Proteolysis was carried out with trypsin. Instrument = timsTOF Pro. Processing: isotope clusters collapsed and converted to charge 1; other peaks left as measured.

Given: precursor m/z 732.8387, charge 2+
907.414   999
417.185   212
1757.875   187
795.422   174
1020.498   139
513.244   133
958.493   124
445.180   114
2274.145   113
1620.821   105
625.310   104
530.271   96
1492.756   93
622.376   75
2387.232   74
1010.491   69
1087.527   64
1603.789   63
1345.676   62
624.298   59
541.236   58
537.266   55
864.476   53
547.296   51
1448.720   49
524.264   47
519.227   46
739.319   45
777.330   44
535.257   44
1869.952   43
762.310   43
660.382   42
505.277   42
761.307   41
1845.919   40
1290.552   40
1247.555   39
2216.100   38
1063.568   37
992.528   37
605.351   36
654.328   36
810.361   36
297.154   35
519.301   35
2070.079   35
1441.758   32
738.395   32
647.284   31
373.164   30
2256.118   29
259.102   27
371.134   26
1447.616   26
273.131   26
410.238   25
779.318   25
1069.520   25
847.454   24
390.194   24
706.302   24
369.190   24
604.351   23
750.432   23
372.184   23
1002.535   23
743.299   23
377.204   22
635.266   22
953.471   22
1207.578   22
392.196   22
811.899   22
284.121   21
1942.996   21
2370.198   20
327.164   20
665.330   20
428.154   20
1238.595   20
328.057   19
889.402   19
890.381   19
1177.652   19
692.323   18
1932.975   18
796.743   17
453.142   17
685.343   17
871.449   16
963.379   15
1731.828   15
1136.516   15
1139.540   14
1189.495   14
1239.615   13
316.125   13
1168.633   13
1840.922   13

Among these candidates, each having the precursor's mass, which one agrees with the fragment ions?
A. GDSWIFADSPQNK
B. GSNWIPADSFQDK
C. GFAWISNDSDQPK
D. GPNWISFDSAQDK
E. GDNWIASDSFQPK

Choice B (GSNWIPADSFQDK).

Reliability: 0.99
What each peak is: 390.194 is y3, 537.266 is y4, 624.298 is y5, 739.319 is y6, 810.361 is y7, 907.414 is y8, 1020.498 is y9, 259.102 is b3, 445.180 is b4, 372.184 is y3-H2O, 889.402 is y8-H2O, 890.381 is y8-NH3, 428.154 is b4-NH3, 541.236 is b5-NH3, 417.185 is a4